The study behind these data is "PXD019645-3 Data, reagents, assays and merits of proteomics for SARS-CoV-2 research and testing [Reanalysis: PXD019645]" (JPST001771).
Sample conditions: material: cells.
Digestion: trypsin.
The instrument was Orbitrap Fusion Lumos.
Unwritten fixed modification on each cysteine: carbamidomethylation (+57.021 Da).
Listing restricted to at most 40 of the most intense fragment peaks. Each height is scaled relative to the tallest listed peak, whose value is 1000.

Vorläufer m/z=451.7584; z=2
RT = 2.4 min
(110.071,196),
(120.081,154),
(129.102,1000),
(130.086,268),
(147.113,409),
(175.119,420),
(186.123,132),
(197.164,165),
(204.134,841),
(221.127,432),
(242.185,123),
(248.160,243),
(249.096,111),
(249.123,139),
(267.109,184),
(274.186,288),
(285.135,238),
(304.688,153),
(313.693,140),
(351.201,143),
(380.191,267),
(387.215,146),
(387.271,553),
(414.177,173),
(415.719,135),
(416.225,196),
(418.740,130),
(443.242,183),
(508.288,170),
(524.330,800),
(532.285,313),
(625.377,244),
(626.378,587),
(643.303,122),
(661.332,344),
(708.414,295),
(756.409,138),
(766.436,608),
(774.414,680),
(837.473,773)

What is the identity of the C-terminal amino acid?
Lysine, symbol K.

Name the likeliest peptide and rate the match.
KLEHFTK
Confidence: 0.99

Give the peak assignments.
y1-H2O at 129.10, y6 at 774.41, y1 at 147.11, y5 at 661.33, y4 at 532.29, y1-NH3 at 130.09, internal LEH at 380.19, y2 at 248.16, imm H at 110.07, parent-NH3++ at 443.24, internal EHF at 414.18, b4 at 508.29, imm F at 120.08, b6 at 756.41, b2 at 242.19

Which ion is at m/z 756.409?
At m/z 756.409 the ion is b6, which denotes the first 6 residues (KLEHFT), charge 1+.